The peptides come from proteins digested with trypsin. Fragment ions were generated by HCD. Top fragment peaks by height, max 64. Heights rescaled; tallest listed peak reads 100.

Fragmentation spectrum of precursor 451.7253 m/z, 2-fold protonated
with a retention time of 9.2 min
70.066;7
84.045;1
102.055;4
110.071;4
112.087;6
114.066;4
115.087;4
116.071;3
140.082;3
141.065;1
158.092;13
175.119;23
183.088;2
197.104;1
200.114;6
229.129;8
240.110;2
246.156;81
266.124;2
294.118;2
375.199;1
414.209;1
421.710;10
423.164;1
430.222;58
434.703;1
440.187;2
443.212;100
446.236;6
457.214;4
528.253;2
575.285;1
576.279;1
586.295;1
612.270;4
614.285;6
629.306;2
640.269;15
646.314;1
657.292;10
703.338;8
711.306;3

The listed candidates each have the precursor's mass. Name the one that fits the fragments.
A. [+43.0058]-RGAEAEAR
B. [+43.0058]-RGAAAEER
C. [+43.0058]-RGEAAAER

Option A, [+43.0058]-RGAEAEAR.

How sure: near certain, 99%
Peak labels: {"443.212": "precursor-NH3++", "246.156": "y2", "175.119": "y1", "640.269": "b6-NH3", "158.092": "y1-NH3", "657.292": "b6", "703.338": "y7", "229.129": "y2-NH3", "112.087": "immonium R-NH3", "200.114": "b1", "446.236": "y4", "102.055": "immonium E", "457.214": "b4", "711.306": "b7-NH3", "440.187": "b4-NH3", "240.110": "b2-NH3", "528.253": "b5", "84.045": "immonium E-H2O", "575.285": "y5", "375.199": "y3", "646.314": "y6"}